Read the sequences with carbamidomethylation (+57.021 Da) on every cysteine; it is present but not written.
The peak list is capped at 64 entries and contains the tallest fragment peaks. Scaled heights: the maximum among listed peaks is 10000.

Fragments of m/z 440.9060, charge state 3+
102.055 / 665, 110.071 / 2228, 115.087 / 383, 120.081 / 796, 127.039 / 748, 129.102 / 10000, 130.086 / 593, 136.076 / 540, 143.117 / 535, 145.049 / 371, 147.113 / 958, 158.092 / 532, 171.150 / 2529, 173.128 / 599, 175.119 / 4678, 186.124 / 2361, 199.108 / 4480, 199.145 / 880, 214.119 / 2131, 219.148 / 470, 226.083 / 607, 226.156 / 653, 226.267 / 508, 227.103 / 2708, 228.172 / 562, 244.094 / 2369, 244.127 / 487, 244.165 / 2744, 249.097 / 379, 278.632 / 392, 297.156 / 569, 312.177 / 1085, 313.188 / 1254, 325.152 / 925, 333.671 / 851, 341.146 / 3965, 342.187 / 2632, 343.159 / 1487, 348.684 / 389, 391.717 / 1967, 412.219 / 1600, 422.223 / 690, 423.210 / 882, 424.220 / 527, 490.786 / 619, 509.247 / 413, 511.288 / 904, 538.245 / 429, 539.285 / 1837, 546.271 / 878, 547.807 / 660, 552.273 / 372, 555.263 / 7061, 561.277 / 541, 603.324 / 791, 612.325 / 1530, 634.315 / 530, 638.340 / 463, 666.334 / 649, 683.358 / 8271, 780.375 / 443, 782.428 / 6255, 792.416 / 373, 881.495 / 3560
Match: PENVVVKDQHR
Confidence: confident, 99%
Theoretical neutral mass: 1319.6946 Da
Backbone bonds with an ion: 9 of 10
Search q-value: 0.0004
Observed mass: 1319.696 Da
Cleavage: one end was not made by the enzyme
Residues the ladder does not order: D8-Q9
Interpreted peaks: 102.055 imm. E | 110.071 imm. H | 158.092 y1-NH3 | 171.150 int. VV-CO | 175.119 y1 | 186.124 int. NV-CO | 199.108 a2 | 199.145 int. VV | 214.119 int. NV | 226.083 int. EN-H2O | 227.103 b2 | 228.172 int. VK | 244.094 int. EN | 312.177 y2 | 313.188 int. NVV | 325.152 int. ENV-H2O | 333.671 y5-NH3++ | 341.146 b3 | 342.187 y5++ | 343.159 int. ENV | 391.717 y6++ | 422.223 y3-H2O | 423.210 y3-NH3 | 490.786 y8++ | 509.247 int. KDQH | 511.288 a5 | 539.285 b5 | 547.807 y9++ | 555.263 y4 | 603.324 y10-H2O++ | 612.325 y10++ | 666.334 y5-NH3 | 683.358 y5 | 782.428 y6 | 881.495 y7

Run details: Proteolysis: trypsin. Spectra from Orbitrap Exploris 480.